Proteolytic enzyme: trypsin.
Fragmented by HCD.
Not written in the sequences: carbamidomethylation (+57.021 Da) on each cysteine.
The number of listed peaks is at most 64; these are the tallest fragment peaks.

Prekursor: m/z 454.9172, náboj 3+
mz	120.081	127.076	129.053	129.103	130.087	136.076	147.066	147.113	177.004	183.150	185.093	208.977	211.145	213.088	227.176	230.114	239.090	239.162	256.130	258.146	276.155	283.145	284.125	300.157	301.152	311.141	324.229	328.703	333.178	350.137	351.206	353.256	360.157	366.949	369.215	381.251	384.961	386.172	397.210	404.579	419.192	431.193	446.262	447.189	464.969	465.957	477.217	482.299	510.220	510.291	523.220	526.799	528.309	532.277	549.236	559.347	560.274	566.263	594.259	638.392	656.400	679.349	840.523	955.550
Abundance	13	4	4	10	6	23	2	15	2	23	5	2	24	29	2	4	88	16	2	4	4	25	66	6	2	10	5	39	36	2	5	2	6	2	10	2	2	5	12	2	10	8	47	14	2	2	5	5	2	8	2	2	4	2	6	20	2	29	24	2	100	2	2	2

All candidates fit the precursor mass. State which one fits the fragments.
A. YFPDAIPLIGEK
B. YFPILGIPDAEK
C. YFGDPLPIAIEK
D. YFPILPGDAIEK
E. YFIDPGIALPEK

Pick A, YFPDAIPLIGEK. b and y ion matches: 13 for A, 5 for B, 4 for C, 5 for D and 4 for E.

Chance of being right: 99%
Fragment annotation: 120.08 immonium F, 129.10 y1-H2O, 130.09 y1-NH3, 136.08 immonium Y, 147.11 y1, 183.15 IP-CO internal, 185.09 PD-CO internal, 211.15 IP internal, 213.09 PD internal, 227.18 LI internal, 258.15 y2-H2O, 276.16 y2, 283.15 a2, 284.13 PDA internal, 300.16 DAI internal, 311.14 b2, 324.23 IPL internal, 328.70 y6²⁺, 333.18 y3, 360.16 FPD internal, 381.25 PLIG internal, 397.21 PDAI internal, 431.19 FPDA internal, 446.26 y4, 510.29 PLIGE internal, 523.22 b4, 526.80 y10²⁺, 559.35 y5, 566.26 a5, 594.26 b5, 638.39 y6-H2O, 656.40 y6, 840.52 y8, 955.55 y9